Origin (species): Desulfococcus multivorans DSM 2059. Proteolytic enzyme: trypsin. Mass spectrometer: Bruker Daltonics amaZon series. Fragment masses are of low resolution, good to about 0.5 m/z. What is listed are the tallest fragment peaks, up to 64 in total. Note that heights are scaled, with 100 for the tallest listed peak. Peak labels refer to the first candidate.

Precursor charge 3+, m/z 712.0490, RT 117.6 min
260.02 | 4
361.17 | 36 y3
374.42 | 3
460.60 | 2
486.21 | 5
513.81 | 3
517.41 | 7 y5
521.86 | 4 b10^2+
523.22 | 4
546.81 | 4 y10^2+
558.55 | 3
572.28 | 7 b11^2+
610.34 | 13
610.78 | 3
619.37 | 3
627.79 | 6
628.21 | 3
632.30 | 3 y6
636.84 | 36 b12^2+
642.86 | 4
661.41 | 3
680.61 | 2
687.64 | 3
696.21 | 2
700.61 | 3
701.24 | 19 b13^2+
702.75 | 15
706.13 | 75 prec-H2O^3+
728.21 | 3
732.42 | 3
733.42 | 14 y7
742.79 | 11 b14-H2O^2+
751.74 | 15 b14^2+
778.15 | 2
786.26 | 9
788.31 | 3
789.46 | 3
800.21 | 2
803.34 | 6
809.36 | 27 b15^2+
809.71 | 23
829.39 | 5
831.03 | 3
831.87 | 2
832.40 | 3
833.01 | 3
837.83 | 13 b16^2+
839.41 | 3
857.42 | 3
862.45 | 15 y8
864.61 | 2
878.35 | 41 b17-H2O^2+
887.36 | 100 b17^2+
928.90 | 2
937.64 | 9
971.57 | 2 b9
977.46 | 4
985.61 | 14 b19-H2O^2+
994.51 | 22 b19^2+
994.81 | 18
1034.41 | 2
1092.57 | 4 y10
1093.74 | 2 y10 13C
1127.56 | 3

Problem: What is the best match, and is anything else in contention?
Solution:
1. GKDLDSELLATEETDGVTLK, probability 0.99

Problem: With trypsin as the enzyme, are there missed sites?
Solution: Missed after K2; count 1.

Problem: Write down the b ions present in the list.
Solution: b9, b10, b11, b12, b13, b14, b15, b16, b17 and b19.